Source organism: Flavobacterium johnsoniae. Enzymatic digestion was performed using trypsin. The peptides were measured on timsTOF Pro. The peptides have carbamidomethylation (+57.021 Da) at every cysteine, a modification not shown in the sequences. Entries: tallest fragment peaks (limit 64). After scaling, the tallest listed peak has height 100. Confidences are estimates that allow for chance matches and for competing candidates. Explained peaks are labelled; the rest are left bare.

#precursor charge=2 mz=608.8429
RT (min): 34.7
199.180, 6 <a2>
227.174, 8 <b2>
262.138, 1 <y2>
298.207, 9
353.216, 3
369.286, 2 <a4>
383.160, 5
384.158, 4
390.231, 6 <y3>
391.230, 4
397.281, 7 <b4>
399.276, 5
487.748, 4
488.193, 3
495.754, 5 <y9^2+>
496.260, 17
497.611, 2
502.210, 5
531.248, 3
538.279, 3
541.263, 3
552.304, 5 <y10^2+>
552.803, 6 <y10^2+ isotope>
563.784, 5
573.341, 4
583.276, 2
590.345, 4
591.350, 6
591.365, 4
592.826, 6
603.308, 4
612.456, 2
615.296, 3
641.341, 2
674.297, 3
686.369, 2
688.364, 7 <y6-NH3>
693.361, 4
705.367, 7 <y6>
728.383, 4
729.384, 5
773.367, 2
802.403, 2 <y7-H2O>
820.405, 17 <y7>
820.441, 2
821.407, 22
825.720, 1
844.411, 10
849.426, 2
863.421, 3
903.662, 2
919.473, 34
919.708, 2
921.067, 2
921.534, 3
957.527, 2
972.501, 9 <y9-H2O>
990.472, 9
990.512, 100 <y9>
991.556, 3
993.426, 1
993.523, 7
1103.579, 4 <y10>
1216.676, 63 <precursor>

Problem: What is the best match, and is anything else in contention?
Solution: IILGDLSDKDK
Chance of being right: 98%